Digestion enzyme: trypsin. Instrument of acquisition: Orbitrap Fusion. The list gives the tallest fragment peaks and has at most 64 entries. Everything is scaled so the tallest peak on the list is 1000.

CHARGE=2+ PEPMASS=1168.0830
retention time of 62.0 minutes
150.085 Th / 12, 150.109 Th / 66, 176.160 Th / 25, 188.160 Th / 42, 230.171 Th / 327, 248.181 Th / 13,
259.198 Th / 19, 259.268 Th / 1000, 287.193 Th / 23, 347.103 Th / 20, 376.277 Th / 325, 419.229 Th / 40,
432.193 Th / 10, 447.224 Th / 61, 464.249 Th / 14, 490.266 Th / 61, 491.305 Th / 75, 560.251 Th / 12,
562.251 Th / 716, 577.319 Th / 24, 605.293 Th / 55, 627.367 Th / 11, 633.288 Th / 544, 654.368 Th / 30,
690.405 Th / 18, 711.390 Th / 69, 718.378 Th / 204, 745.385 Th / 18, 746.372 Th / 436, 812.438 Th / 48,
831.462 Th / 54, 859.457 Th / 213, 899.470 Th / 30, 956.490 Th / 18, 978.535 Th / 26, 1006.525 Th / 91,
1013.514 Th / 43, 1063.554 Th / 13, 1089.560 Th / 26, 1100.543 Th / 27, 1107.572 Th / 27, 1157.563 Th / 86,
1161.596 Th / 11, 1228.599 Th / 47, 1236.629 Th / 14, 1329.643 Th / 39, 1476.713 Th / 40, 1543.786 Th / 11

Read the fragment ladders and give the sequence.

Charge 2+ and m/z 1168.0830 put the neutral mass of the precursor at 2334.151 Da.

Here is the y series, read from the C-terminus and starting from water plus a proton (19.018):
y1 376.277: +357.259 = K(+229.16)
y2 491.305: +115.028 = D
y3 654.368: +163.063 = Y
y4 711.390: +57.022 = G
y5 812.438: +101.048 = T
y6 899.470: +87.032 = S
y7 956.490: +57.020 = G
y8 1013.514: +57.024 = G
y9 1100.543: +87.029 = S
y10 1157.563: +57.020 = G
y11 1228.599: +71.036 = A
y12 1329.643: +101.044 = T
y13 1476.713: +147.070 = F
Between the last y ion and the whole peptide (MH+): 858.45 = a stretch of undetermined residues

b series, reading in from the N-terminus, initial value a proton (1.007):
b1 287.193: +286.186 = G with the terminal +229.16
b2 447.224: +160.031 = C(+57.02)
b3 562.251: +115.027 = D
b4 633.288: +71.037 = A
b5 746.372: +113.084 = L/I
b6 859.457: +113.085 = L/I
b7 1006.525: +147.068 = F
b8 1107.572: +101.047 = T

Assigned peptide (tmt)-GC(cam)DAIIFTAGSGGSTGYDK(tmt), theoretical mass 2334.157 Da. These steps cannot tell L from I.

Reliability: confident
Assignments:
mz,ion
230.171,cleaved tag
259.198,a1
287.193,b1
347.103,internal C(cam)DA
376.277,y1
419.229,a2
447.224,b2
491.305,y2
562.251,b3
605.293,a4
633.288,b4
654.368,y3
711.390,y4
718.378,a5
746.372,b5
812.438,y5
831.462,a6
859.457,b6
899.470,y6
956.490,y7
978.535,a7
1006.525,b7
1013.514,y8
1089.560,b8-H2O
1100.543,y9
1107.572,b8
1157.563,y10
1228.599,y11
1329.643,y12
1476.713,y13